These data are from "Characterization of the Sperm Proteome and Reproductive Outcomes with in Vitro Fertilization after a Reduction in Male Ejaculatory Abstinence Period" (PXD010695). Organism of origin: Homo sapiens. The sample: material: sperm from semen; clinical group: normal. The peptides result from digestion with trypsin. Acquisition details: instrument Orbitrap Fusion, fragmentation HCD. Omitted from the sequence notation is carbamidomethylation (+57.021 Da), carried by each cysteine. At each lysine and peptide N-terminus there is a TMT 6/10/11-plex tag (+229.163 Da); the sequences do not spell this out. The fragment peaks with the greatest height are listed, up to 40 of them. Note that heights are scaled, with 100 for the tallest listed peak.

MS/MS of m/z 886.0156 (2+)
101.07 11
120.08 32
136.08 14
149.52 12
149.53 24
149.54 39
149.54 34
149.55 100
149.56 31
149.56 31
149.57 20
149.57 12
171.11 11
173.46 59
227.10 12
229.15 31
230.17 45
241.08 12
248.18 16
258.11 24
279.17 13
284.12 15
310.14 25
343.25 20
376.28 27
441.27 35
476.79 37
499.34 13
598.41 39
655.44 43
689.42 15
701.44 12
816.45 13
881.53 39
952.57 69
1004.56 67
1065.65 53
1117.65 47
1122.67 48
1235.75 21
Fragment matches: nothing assigned
What it could be: not identified
Neutral mass: 1770.017 Da